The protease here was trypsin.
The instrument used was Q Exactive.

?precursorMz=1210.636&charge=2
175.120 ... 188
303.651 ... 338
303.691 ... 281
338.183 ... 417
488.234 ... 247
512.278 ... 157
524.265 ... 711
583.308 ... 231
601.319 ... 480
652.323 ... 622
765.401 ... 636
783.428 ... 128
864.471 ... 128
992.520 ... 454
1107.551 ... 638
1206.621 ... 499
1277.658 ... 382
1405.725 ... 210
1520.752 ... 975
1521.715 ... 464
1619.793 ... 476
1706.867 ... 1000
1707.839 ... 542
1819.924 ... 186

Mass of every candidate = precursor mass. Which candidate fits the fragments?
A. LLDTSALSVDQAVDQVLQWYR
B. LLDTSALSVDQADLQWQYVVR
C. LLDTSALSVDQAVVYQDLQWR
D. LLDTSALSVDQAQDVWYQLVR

Answer: A

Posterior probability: 0.99
Assigned peaks: 175.120 y(1) | 338.183 y(2) | 512.278 b(5)-H2O | 524.265 y(3) | 583.308 b(6)-H2O | 601.319 b(6) | 652.323 y(4) | 765.401 y(5) | 783.428 b(8)-H2O | 864.471 y(6) | 992.520 y(7) | 1107.551 y(8) | 1206.621 y(9) | 1277.658 y(10) | 1405.725 y(11) | 1520.752 y(12) | 1619.793 y(13) | 1706.867 y(14) | 1819.924 y(15)